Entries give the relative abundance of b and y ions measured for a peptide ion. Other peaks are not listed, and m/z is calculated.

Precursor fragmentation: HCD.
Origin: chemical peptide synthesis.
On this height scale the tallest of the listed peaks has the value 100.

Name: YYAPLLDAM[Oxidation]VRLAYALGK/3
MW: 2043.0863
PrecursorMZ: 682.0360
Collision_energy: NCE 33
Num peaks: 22
147.113 13 y1
204.134 44 y2
317.218 21 y3
327.134 100 b2
388.255 13 y4
398.171 16 b3
551.319 9 y5
604.845 15 y11^2
622.356 4 y6
662.358 24 y12^2
718.900 51 y13^2
735.440 3 y7
775.442 27 y14^2
823.969 72 y15^2
859.487 36 y16^2
891.541 5 y8
941.019 4 y17^2
990.609 3 y9
1137.645 1 y10
1208.682 4 y11
1323.709 7 y12
1436.793 4 y13

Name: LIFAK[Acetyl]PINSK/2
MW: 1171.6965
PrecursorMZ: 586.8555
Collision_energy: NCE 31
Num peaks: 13
147.113 4 y1
227.175 39 b2
234.145 4 y2
348.188 12 y3
364.719 15 y6^2
374.244 4 b3
400.237 9 y7^2
473.771 38 y8^2
558.325 100 y5
728.430 37 y6
799.467 45 y7
946.536 91 y8
1059.620 3 y9

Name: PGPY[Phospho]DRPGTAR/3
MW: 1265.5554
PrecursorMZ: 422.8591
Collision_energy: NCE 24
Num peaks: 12
155.081 11 b2
175.119 2 y1
251.143 3 y5^2
329.193 12 y6^2
383.650 11 b6^2
386.707 1 y7^2
501.278 11 y5
508.221 1 y8^2
546.729 2 b10^2
556.748 57 y9^2
585.259 100 y10^2
610.191 6 b5

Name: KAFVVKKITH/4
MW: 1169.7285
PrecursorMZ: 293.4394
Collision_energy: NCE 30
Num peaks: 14
156.077 100 y1
185.608 2 y3^2
200.139 12 b2
257.124 85 y2
313.703 35 y5^2
347.208 19 b3
363.237 29 y6^2
370.208 31 y3
412.771 15 y7^2
446.276 6 b4
486.305 6 y8^2
498.303 58 y4
626.398 33 y5
725.467 10 y6

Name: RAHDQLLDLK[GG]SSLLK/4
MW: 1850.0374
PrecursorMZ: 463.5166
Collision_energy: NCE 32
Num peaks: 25
147.113 20 y1
183.106 4 b3^2
228.146 2 b2
240.619 7 b4^2
260.197 17 y2
304.649 47 b5^2
361.191 43 b6^2
365.204 8 b3
373.281 5 y3
417.733 9 b7^2
435.574 1 b10^3
451.787 5 y7^2
460.313 12 y4
475.246 100 b8^2
480.231 18 b4
531.290 5 b13^3
531.788 8 b9^2
547.345 64 y5
608.290 21 b5
721.374 16 b6
789.483 5 y6
834.458 6 b7
949.485 18 b8
1017.594 2 y8
1062.569 3 b9

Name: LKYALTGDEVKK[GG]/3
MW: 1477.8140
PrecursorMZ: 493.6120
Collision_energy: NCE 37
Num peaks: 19
131.081 7 y1^2
242.186 48 b2
261.156 43 y1
366.698 8 y5^2
389.251 100 y2
405.250 32 b3
476.287 43 b4
488.319 36 y3
589.371 21 b5
617.362 20 y4
683.372 3 y11^2
690.419 2 b6
732.389 72 y5
789.410 42 y6
862.467 4 b8
890.458 31 y7
991.509 4 b9
1003.542 7 y8
1074.579 4 y9

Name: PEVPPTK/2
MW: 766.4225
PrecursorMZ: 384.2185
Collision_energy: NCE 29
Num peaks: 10
147.113 21 y1
227.103 57 b2
248.160 5 y2
326.171 14 b3
345.213 17 y3
423.224 11 b4
442.266 100 y4
541.334 22 y5
621.324 1 b6
670.377 20 y6

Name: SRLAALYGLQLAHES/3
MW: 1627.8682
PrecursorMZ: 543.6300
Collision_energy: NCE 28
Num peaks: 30
106.050 2 y1
235.092 2 y2
244.140 1 b2
278.640 2 y5^2
306.695 4 b6^2
342.669 10 y6^2
372.151 40 y3
388.227 7 b7^2
399.211 8 y7^2
416.737 19 b8^2
427.722 2 y8^2
428.262 3 b4
443.188 43 y4
473.279 8 b9^2
499.299 34 b5
509.254 11 y9^2
537.309 4 b10^2
556.273 48 y5
593.851 4 b11^2
601.314 2 y11^2
612.383 100 b6
684.331 40 y6
762.420 3 b14^2
775.446 26 b7
797.415 11 y7
832.468 79 b8
854.437 33 y8
945.552 14 b9
1017.500 7 y9
1073.610 6 b10

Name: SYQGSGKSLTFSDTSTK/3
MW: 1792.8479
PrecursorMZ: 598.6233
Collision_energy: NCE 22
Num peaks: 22
251.103 28 b2
379.161 13 b3
393.187 9 y7^2
436.183 2 b4
436.240 2 y4
443.711 8 y8^2
454.727 4 b9^2
505.251 10 b10^2
523.215 2 b5
551.267 5 y5
578.785 4 b11^2
622.301 2 b12^2
636.328 7 y12^2
638.299 20 y6
679.844 10 y13^2
708.354 100 y14^2
772.384 90 y15^2
785.368 20 y7
795.363 4 b8
886.415 15 y8
908.447 8 b9
1009.495 5 b10